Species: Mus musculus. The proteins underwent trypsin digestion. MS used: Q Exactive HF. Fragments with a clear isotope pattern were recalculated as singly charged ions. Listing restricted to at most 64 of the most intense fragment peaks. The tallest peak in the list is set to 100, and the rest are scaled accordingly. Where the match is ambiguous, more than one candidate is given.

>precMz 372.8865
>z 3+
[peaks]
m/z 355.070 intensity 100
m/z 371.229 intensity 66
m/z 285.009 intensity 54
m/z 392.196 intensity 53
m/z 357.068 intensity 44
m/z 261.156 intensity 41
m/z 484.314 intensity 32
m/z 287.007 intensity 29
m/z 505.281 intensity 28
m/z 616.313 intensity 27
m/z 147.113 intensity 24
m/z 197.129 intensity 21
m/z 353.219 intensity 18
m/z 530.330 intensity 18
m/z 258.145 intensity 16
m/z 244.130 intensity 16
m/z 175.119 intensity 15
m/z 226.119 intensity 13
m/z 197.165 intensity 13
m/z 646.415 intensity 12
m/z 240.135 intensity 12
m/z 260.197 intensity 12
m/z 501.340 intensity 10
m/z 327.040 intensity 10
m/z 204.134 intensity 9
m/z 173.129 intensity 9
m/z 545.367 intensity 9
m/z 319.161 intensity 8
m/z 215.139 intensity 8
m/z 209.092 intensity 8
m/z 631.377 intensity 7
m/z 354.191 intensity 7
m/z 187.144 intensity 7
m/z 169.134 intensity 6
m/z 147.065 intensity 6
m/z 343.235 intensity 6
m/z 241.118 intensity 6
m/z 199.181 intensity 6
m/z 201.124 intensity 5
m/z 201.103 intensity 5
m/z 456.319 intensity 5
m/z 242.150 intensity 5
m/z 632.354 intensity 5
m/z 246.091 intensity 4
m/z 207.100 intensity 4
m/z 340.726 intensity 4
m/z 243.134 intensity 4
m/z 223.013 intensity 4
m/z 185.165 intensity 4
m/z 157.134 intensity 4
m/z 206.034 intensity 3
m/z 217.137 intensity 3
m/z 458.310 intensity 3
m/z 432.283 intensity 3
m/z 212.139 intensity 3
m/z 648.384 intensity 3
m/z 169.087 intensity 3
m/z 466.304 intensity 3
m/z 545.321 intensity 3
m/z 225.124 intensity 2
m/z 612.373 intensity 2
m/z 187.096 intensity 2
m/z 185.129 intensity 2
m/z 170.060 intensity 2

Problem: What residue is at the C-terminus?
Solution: Lysine, K.

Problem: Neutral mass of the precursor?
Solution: With 1.00728 as the proton mass, (m/z − 1.00728) × 3 = 1115.638 Da.

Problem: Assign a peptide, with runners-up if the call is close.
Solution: KEILQIMNK - 0.99

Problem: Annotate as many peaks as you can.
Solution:
- y1, 147.113
- b2-H2O, 240.135
- b2-NH3, 241.118
- y2-NH3, 244.130
- b2, 258.145
- y2, 261.156
- a3, 343.235
- b3-H2O, 353.219
- b3, 371.229
- y3, 392.196
- a4, 456.319
- b4-H2O, 466.304
- b4, 484.314
- y4, 505.281
- b5, 612.373
- y5-NH3, 616.313

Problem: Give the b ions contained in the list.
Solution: b2, b3, b4 and b5.

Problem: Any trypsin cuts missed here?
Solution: 1 altogether: after K1.